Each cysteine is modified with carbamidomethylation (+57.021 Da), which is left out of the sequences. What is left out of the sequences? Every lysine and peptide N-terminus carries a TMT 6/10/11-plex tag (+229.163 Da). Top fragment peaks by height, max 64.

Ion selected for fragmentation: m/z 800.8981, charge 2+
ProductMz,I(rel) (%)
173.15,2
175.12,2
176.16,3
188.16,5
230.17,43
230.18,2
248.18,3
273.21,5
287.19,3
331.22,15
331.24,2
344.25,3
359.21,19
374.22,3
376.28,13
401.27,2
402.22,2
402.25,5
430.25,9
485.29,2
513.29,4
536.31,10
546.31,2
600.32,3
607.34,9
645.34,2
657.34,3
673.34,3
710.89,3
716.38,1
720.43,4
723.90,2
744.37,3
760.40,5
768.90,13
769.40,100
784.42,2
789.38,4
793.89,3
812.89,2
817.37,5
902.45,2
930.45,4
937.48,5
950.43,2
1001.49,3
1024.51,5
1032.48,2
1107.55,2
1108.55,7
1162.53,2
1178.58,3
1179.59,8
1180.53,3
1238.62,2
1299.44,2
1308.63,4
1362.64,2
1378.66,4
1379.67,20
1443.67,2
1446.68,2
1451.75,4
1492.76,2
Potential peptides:
1) EAM(ox)SGCLACK	almost certain
Modified residues: oxidation on M3
Formula: C59[13C]8H115N15[15N]2O21S3
Precursor error: -0.5 ppm
Matched intensity: 42%
Backbone bonds with an ion: 8 of 9
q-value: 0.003
Precursor neutral mass: 1599.782 Da
Peak identities: y1 = 376.28 | y2 = 536.31 | y3 = 607.34 | y4 = 720.43 | y6 = 937.48 | y7 = 1024.51 | b1 = 359.21 | b2 = 430.25 | y8-CH4SO = 1107.55 | y9-CH4SO = 1178.58 | b3-CH4SO = 513.29 | b4-CH4SO = 600.32 | b5-CH4SO = 657.34 | b6-CH4SO = 817.37 | b7-CH4SO = 930.45 | b8-CH4SO = 1001.49 | a1 = 331.22 | a2 = 402.25 | precursor-CH4SO++ = 768.90 | tag ion = 230.17

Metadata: The protease here was trypsin. The mass spectrometer was Orbitrap Fusion Lumos.